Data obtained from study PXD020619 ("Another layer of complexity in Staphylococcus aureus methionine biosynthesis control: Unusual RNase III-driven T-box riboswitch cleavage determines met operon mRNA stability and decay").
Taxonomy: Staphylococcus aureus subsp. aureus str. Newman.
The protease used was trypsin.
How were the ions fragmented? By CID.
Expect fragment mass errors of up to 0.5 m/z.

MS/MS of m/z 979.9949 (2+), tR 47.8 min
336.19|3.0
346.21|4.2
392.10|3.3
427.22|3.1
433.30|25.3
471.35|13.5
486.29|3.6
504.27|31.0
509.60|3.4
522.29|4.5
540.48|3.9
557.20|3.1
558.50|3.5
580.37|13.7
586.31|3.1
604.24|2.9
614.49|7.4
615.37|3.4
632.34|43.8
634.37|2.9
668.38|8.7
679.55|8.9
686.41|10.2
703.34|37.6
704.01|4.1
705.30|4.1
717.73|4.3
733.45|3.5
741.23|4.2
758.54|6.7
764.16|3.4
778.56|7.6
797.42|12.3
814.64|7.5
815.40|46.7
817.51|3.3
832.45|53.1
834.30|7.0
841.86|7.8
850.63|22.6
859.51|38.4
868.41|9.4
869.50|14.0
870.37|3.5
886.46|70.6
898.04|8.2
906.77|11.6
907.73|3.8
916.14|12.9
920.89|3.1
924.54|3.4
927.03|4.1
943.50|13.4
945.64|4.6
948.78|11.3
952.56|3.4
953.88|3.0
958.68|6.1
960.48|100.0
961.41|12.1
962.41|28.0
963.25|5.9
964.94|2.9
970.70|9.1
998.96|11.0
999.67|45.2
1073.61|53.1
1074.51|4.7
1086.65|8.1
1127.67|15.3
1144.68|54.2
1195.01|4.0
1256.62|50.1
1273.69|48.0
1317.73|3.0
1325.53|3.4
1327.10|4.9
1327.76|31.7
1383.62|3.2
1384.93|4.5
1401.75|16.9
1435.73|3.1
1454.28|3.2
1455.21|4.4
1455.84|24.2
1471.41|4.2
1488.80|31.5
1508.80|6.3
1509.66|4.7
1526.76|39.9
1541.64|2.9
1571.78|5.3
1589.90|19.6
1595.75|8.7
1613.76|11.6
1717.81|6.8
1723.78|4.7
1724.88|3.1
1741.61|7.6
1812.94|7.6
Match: [+57.0215]-AIQTSQEAIQEAQASQAK, highly likely, 90%
Mods: carbamidomethylation on the N-terminus; Theoretical neutral mass: 1957.9705 Da; Precursor error: +2.4 ppm; Cleavages seen: 15 of 17; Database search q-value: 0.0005; Protein match: Uncharacterized protein SAV0385 (SAV0385, P60854); Taxon: Staphylococcus aureus; Residues whose order the peaks leave open: Q16-K18
Peaks accounted for: y3 346.21, y4 433.30, b4 471.35, y5-H2O 486.29, y5 504.27, y6 632.34, b6-H2O 668.38, b6 686.41, y7 703.34, b7-H2O 797.42, b7 815.40, y8 832.45, y16-H2O++ 850.63, y16++ 859.51, b8-H2O 868.41, b8-NH3 869.50, b8-NH3 isotope 870.37, b8 886.46, y17++ 916.14, y9-NH3 943.50, y9 960.48, y9 isotope 961.41, b9 999.67, y10 1073.61, y10 isotope 1074.51, b10 1127.67, y11 1144.68, b11 1256.62, y12 1273.69, b12 1327.76, y13 1401.75, b13 1455.84, y14 1488.80, b14-H2O 1508.80, b14-H2O isotope 1509.66, b14 1526.76, y15-H2O 1571.78, y15 1589.90, b15-H2O 1595.75, b15 1613.76, y16 1717.81, b16-H2O 1723.78